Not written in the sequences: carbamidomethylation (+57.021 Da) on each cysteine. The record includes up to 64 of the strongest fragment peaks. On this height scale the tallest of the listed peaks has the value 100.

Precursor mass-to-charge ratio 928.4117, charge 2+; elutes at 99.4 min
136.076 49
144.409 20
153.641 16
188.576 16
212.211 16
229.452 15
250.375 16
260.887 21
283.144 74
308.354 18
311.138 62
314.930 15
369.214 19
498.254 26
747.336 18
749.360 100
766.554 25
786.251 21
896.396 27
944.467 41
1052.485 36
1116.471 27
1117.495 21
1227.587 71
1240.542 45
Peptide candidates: {"YFIQGMGYM(ox)PSASMTR": 0.90}
Molecular formula: C81H122N20O24S3; Error: -0.8 ppm; Matched intensity: 52%; Bond coverage: 4 of 15; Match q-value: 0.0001; Taxon: Sparus aurata; Measured neutral mass: 1854.809 Da
Annotated peaks: 749.360 = y7, 283.144 = a2, 311.138 = b2, 136.076 = immonium Y, 1240.542 = y12-CH4SO, 1052.485 = y10-CH4SO, 896.396 = y8, 1116.471 = y10

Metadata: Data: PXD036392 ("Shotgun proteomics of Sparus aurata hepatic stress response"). Sampled organism(s): Sparus aurata. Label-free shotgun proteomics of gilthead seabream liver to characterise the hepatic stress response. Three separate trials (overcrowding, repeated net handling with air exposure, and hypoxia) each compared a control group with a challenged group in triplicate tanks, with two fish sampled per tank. The sample: material: liver; trial: overcrowding; time: 54 days. Digested with trypsin. Spectra were acquired on Q Exactive.